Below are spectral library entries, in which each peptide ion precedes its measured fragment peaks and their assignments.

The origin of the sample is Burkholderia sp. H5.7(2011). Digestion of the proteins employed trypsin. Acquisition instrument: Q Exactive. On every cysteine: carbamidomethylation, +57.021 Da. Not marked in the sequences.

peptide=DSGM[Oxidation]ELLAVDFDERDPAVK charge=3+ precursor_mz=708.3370
[414.270, 100] (y4)
[738.382, 33] (y13^2+ M+1)
[147.113, 28] (y1)
[859.435, 28]
[681.839, 27] (y12^2+ M+1)
[242.077, 25] (b3-H2O)
[210.026, 25]
[794.917, 24]
[737.877, 23] (y13^2+)
[681.336, 22] (y12^2+)
[948.399, 22]
[208.194, 21]
[260.088, 19] (b3)
[1061.481, 18]
[246.181, 18] (y2)
[646.321, 15]
[1191.569, 14] (y10)
[303.674, 12]
[185.056, 10] (b2-H2O)
[334.105, 10] (internal GM[Oxidation]E)
[1175.569, 9]
[1192.546, 9]
[268.165, 8] (internal PAV)
[175.072, 8] (a2)
[407.122, 8] (b4)
[169.098, 8] (internal PA)
[814.436, 7] (y7)
[175.119, 7]
[619.977, 7]
[674.399, 6]
[929.479, 6] (y8)
[858.948, 6] (y15^2+)
[645.820, 6] (y11^2+)
[673.397, 6]
[472.165, 5] (b5-CH4SO)
[188.036, 5]
[596.291, 5] (y10^2+)
[225.449, 5]
[205.064, 5] (internal GM[Oxidation])
[389.109, 5] (b4-H2O)
[438.160, 5]
[407.724, 5] (y7^2+)
[173.128, 5]
[203.065, 5] (b2)
Est. probability: 99%

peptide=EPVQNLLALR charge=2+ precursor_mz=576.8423
[86.097, 100] (immonium L/I)
[699.452, 98] (y6)
[827.511, 75] (y7)
[472.325, 65] (y4)
[359.240, 63] (y3)
[175.119, 54] (y1)
[724.436, 53]
[585.409, 46] (y5)
[209.092, 44] (b2-H2O)
[810.484, 44] (y7-NH3)
[926.582, 34] (y8)
[663.348, 29] (b6-H2O)
[181.097, 29]
[120.081, 27]
[288.203, 26] (y2)
[317.128, 23]
[228.134, 19] (internal VQ)
[325.188, 19] (internal PVQ)
[84.045, 19] (immonium E-H2O)
[101.072, 18] (immonium Q)
[246.091, 18]
[129.102, 17]
[110.072, 17]
[405.253, 17]
[550.259, 16] (b5-H2O)
[280.166, 16]
[169.134, 14] (internal PV-CO)
[199.108, 14] (a2)
[117.103, 13]
[136.076, 13]
[84.082, 12]
[838.479, 12]
[197.130, 11] (internal PV)
[682.433, 10]
[208.471, 10]
[227.103, 10] (b2)
[593.313, 10]
[512.318, 10] (y9^2+)
[436.218, 9] (b4-H2O)
[104.053, 9]
[362.722, 9]
[143.118, 8]
[243.109, 8] (internal QN)
[102.056, 8] (a1)
[908.552, 8]
[793.453, 8]
[533.237, 8]
[147.113, 7]
[342.176, 7] (internal VQN)
[482.307, 7]
[646.320, 7]
[927.573, 7]
[496.259, 7]
[707.396, 6]
[185.129, 6] (internal LA)
[937.547, 6]
[158.093, 6] (y1-NH3)
[157.134, 6] (internal LA-CO)
[308.163, 6] (b3-H2O)
[325.150, 5]
[271.177, 4] (y2-NH3)
[171.114, 4]
[695.358, 4]
[891.536, 3]
Est. probability: 99%

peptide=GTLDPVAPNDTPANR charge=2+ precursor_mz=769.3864
[884.423, 100] (y8)
[1151.583, 44] (y11)
[955.461, 41] (y9)
[558.300, 26] (y5)
[268.166, 18] (internal PVA)
[576.295, 18] (y11^2+)
[197.129, 17] (internal PV)
[169.134, 17] (internal PV-CO)
[254.150, 15] (b3-H2O)
[159.077, 14] (b2)
[654.347, 13] (b7)
[457.252, 12] (y4)
[387.187, 10] (b4)
[478.233, 10] (y9^2+)
[1067.558, 10]
[442.716, 9] (y8^2+)
[1054.524, 8] (y10)
[312.155, 7] (internal DPV)
[583.309, 7] (b6)
[131.082, 7] (a2)
[229.118, 7] (internal LD)
[1266.615, 6] (y12)
[1066.552, 5]
[383.194, 5] (internal DPVA)
[440.218, 5]
[129.103, 5]
[369.177, 5] (b4-H2O)
[867.397, 5] (y8-NH3)
[175.119, 4] (y1)
[441.234, 4]
[216.134, 4]
[636.332, 4] (b7-H2O)
[673.325, 4] (y6)
[395.202, 4]
[1012.549, 4]
[484.244, 3] (b5)
[683.355, 3]
[787.365, 3] (y7)
[472.292, 3]
[330.166, 3] (internal TLD)
[471.293, 3]
[458.229, 3]
[213.088, 3] (internal DP)
[274.103, 2]
[272.163, 2] (b3)
[514.276, 2]
[113.071, 2]
[663.860, 2]
[453.281, 2]
[327.130, 2] (internal PND)
[325.188, 2]
[136.076, 2]
[358.210, 2]
[523.247, 2]
[565.296, 2] (b6-H2O)
[672.646, 2]
[897.518, 2]
[496.278, 2]
[1225.658, 2]
[141.066, 2] (b2-H2O)
[208.984, 1]
[213.161, 1]
[938.428, 1] (y9-NH3)
[1326.702, 1]
Est. probability: 99%